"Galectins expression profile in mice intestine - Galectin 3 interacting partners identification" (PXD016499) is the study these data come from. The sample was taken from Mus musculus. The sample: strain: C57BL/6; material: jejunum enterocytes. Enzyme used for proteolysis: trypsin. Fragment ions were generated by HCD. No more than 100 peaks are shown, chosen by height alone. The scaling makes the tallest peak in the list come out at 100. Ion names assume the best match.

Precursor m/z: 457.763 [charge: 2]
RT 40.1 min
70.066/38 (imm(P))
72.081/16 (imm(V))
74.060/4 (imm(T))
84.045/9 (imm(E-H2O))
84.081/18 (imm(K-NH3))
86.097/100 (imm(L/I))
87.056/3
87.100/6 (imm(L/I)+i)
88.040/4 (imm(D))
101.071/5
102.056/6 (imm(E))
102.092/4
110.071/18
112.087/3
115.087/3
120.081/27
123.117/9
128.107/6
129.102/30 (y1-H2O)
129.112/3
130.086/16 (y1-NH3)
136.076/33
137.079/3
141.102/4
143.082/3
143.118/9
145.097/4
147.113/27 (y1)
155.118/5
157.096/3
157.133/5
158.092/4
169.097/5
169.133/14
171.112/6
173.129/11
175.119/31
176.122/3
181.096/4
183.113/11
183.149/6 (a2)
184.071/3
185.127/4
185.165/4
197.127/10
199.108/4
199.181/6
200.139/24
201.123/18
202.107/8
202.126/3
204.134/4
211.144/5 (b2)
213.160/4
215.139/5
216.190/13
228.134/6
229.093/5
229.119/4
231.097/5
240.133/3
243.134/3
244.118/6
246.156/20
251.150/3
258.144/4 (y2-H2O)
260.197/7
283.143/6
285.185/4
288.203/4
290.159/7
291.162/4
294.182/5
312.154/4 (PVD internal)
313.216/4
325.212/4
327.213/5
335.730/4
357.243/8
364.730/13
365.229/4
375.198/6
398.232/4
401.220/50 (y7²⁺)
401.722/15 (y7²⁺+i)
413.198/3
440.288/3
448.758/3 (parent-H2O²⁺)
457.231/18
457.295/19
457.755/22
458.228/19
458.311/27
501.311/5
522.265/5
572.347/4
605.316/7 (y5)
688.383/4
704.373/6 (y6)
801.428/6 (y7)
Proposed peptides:
1. IPVDTLEK, probability 0.95
Modifications: none | Formula: C41H71N9O14 | Calculated mass: 913.5120 Da | Bonds covered: 4 of 7 | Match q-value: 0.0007 | Protein: Complex I assembly factor ACAD9, mitochondrial (Acad9, Q8JZN5) | Protein positions: 97-104 | Organism: Mus musculus | Neutral mass: 913.511 Da | Residues the ladder does not order: D4-E7